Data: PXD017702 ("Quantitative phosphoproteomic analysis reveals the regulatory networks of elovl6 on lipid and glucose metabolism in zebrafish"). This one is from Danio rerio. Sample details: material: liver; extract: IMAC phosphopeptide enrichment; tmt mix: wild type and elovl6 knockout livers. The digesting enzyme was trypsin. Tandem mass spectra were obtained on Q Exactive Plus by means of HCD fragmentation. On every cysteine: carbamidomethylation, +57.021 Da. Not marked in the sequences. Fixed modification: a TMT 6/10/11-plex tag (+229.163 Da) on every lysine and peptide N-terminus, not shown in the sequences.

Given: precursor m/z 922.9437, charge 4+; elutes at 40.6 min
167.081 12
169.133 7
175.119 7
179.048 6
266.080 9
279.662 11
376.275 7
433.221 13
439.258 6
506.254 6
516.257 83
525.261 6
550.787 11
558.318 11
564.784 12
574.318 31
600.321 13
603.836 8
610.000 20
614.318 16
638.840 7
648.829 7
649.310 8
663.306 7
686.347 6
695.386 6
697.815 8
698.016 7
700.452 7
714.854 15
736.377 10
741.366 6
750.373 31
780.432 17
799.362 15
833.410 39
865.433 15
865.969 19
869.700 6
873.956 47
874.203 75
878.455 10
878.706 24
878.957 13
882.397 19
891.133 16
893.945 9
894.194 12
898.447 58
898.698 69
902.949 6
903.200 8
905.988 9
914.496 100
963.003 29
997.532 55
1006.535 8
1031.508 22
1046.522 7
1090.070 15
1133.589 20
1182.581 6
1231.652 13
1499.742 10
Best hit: RGDSYGPS(+79.97)PVSGGAPS(+79.97)PPLMIEGPGRPPSAPVGR
Conf.: 90%
Formula: C151[13C]4H249N44[15N]O53P2S
Share of listed intensity explained: 64%
Taxon: Danio rerio
Peak labels: y1 = 175.119, b3^2+ = 279.662, b6^2+ = 433.221, b8-H3PO4^2+ = 516.257, b3 = 558.318, b9-H3PO4^2+ = 564.784, y12^2+ = 574.318, y18^3+ = 610.000, b10-H3PO4^2+ = 614.318, y13^2+ = 638.840, b10^2+ = 663.306, b12-H3PO4^2+ = 686.347, y14^2+ = 695.386, b11-H2O^2+ = 697.815, y20^3+ = 698.016, b13-H3PO4^2+ = 714.854, b14-H3PO4^2+ = 750.373, y8 = 780.432, b14^2+ = 799.362, b6 = 865.433, y17^2+ = 865.969, b16-H3PO4^2+ = 882.397, parent-H3PO4^4+ = 898.447, parent-H3PO4^4+ M+1 = 898.698, y18-NH3^2+ = 905.988, y18^2+ = 914.496, y20-H3PO4^2+ = 997.532, b8-H3PO4 = 1031.508, y20^2+ = 1046.522, y23-H3PO4^2+ = 1090.070, y24-H3PO4^2+ = 1133.589, y24^2+ = 1182.581, y26-H3PO4^2+ = 1231.652, b14-H3PO4 = 1499.742